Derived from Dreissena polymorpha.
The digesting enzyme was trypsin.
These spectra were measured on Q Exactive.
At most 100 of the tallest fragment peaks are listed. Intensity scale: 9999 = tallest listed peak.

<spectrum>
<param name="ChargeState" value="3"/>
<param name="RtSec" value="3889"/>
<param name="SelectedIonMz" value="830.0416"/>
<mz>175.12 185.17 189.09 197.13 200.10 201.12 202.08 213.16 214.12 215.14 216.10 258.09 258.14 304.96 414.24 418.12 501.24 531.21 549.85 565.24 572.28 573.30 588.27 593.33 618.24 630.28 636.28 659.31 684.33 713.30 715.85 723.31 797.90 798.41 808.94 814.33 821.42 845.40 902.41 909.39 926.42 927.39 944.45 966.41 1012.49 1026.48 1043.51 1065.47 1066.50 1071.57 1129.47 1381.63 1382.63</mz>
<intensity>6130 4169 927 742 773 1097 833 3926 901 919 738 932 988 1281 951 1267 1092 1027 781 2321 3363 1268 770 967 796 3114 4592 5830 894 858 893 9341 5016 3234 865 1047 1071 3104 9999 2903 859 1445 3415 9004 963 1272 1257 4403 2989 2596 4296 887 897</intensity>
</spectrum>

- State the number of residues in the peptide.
  Peptide length = 21 residues.

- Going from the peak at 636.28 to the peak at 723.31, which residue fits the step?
  Difference 87.03, in line with serine (S) (residue mass 87.03).

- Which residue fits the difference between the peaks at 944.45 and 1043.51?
  They sit 99.06 apart, and that matches valine (V) (residue mass 99.07).

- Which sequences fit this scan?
  LVNSPC(+57.02)C(+57.02)IVTSQYGWSANM(+15.99)ER - confident, 99%

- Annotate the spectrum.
  175.12 is y1, 565.24 is y4, 636.28 is y5, 723.31 is y6, 909.39 is y7, 966.41 is y8, 1129.47 is y9, 213.16 is b2, 414.24 is b4, 944.45 is b8, 1043.51 is b9, 501.24 is y4-CH4SO, 572.28 is y5-CH4SO, 659.31 is y6-CH4SO, 845.40 is y7-CH4SO, 1065.47 is y9-CH4SO, 814.33 is b7-NH3, 926.42 is b8-H2O, 1026.48 is b9-NH3, 185.17 is a2, 189.09 is int TS, 201.12 is int VT, 202.08 is int NS, 214.12 is int VN, 216.10 is int SQ, 258.09 is int PC(+57.02), 418.12 is int PC(+57.02)C(+57.02), 531.21 is int PC(+57.02)C(+57.02)I, 630.28 is int PC(+57.02)C(+57.02)IV

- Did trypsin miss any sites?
  Missed cleavages: none.